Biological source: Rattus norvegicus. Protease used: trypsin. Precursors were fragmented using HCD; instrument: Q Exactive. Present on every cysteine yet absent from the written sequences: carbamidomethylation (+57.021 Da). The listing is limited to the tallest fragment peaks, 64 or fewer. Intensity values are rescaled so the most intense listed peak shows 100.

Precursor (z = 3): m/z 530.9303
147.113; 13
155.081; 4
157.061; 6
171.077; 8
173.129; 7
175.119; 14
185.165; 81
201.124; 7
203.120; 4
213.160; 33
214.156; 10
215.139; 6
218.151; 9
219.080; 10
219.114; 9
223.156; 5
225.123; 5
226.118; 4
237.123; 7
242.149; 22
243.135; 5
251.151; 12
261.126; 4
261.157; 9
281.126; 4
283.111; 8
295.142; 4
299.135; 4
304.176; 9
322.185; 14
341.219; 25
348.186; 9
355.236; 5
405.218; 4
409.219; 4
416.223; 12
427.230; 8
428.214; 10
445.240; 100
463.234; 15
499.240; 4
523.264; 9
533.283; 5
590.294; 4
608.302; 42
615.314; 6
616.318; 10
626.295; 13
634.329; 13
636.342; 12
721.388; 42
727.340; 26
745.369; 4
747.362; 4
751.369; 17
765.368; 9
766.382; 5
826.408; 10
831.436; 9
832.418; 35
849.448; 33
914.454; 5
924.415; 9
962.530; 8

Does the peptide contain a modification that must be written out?
Nope.

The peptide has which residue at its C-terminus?
Lysine (K).

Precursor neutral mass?
It comes to 1589.769 Da, via (m/z − 1.00728) × 3.

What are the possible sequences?
HLAPGGTMVTYGGMAK
Probability: 99%

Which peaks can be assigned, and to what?
ion	m/z
y1+	147.113
y2-NH3+	201.124
y2+	218.151
a2+	223.156
b2+	251.151
b3-H2O+	304.176
b3+	322.185
y5+	463.234
b6+	533.283
b7-H2O+	616.318
y6+	626.295
b7+	634.329
y7+	727.340
b8-H2O+	747.362
b8+	765.368
y8+	826.408
Likely co-fragmented peptide: M[+15.9949]YDINSFR (2+), giving y1+ 175.119, y3+ 409.219, y4+ 523.264, y5+ 636.342, y6+ 751.369